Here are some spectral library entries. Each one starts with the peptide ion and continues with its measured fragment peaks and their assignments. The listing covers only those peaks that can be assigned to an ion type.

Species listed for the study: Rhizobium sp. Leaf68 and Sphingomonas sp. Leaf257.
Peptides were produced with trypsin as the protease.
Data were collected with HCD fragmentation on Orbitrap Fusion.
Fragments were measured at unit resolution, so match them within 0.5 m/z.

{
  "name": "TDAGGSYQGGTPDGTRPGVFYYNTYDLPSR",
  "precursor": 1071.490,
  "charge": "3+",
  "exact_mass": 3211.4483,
  "mzs": [217.02, 288.11, 345.07, 359.13, 374.18, 384.08, 426.10, 471.13, 472.27, 473.20, 489.17, 587.31, 624.23, 634.30, 652.24, 750.38, 762.29, 780.21, 819.29, 924.60, 975.77, 995.38, 1003.67, 1109.47, 1217.37],
  "intensities": [255, 69, 66, 129, 62, 110, 79, 114, 562, 119, 162, 72, 87, 226, 84, 114, 106, 119, 64, 116, 98, 116, 999, 398, 89],
  "annotation": ["b2", "b3", "b4", "y3", "a5", "b5-18", "y7^2", "b6-18", "y4", "y4 M+1", "b6", "y5", "a7", "b7-18", "b7", "y6", "b8-18", "b8", "b9-18", "y15^2", "y27^3", "b11", "y17^2", "y19^2", "y22^2"]
}
Match confidence: 0.99